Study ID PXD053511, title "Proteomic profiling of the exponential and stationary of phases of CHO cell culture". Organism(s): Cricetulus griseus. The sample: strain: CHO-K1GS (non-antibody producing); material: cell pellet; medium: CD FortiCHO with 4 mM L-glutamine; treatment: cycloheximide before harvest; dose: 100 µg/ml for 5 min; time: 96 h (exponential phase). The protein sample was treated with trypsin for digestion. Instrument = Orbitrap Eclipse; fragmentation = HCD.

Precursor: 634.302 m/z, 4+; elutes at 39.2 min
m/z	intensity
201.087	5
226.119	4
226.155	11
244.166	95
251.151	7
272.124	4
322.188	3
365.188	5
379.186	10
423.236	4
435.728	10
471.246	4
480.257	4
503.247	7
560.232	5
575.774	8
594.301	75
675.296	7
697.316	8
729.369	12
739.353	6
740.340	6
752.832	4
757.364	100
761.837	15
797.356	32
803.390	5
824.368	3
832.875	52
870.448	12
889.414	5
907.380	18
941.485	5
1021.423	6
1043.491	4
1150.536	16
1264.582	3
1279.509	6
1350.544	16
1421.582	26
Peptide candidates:
1. HLATGNYLAAEENPSYKGDGSDPK (prob. 0.99)
Calculated monoisotopic mass: 2533.1721 Da
Matched intensity: 85%
Backbone bonds with an ion: 16 of 23
Observed mass: 2533.179 Da
Order not shown by the fragments: H1-L2, P14-Y16, G18-D19, G20-D22, P23-K24
What each peak is: 201.087 = internal AE | 226.155 = y2-H2O | 244.166 = y2 | 251.151 = b2 | 272.124 = internal AAE | 322.188 = b3 | 379.186 = b7^2 | 423.236 = b4 | 435.728 = b8^2 | 471.246 = b9^2 | 480.257 = b5 | 503.247 = y5 | 575.774 = y11^2 | 594.301 = b6 | 675.296 = y7 | 697.316 = y13^2 | 729.369 = a7 | 739.353 = b7-H2O | 740.340 = b7-NH3 | 752.832 = y14-H2O^2 | 757.364 = b7 | 761.837 = y14^2 | 797.356 = y15^2 | 803.390 = y8 | 824.368 = y16-NH3^2 | 832.875 = y16^2 | 870.448 = b8 | 889.414 = y17^2 | 941.485 = b9 | 1150.536 = y11 | 1264.582 = y12